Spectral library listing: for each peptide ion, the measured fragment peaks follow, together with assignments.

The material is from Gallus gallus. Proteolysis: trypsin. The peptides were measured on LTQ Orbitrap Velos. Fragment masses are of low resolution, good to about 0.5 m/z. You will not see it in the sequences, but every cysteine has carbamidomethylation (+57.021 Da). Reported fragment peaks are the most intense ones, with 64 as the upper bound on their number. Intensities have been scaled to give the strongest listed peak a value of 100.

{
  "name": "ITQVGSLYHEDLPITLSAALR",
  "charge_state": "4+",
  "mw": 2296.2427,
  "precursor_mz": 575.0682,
  "msms": {"183.23": 4, "215.03": [9, "b2"], "288.23": [7, "y2"], "294.19": 10, "357.08": 6, "359.25": [29, "y3"], "366.88": 4, "430.31": [37, "y4"], "431.27": [8, "y4 M+1"], "442.27": [10, "b4"], "462.50": 9, "471.44": 5, "485.45": 13, "506.58": 5, "512.79": 15, "517.26": [100, "y5"], "518.32": [22, "y5 M+1"], "527.98": 5, "542.55": 10, "545.44": 7, "547.29": 6, "588.59": 50, "594.90": 15, "611.83": 5, "612.55": [5, "y6-H2O"], "613.63": 39, "617.28": 16, "617.90": 30, "619.65": 5, "622.50": [7, "b11^2+"], "623.26": 17, "623.87": 33, "630.44": [19, "y6"], "641.26": 63, "646.72": 31, "647.64": 6, "652.49": [4, "y18^3+"], "669.99": [6, "b12-H2O^2+"], "671.16": 22, "677.63": 5, "678.86": [25, "b12^2+"], "679.48": 15, "683.55": 27, "689.54": 36, "695.28": [18, "y19^3+"], "708.70": 7, "713.61": 11, "718.70": [10, "y13^2+ or b13-H2O^2+"], "723.28": 16, "727.61": [33, "b13^2+"], "731.50": [19, "y7"], "768.94": 6, "769.88": 5, "770.51": 5, "775.67": 9, "784.21": [41, "b14^2+"], "817.00": 4, "825.77": 69, "834.54": [39, "b15^2+"], "835.37": 21, "882.30": 8, "891.69": 6, "1356.72": [5, "b12"], "1357.96": 5}
}
Reliability: 99%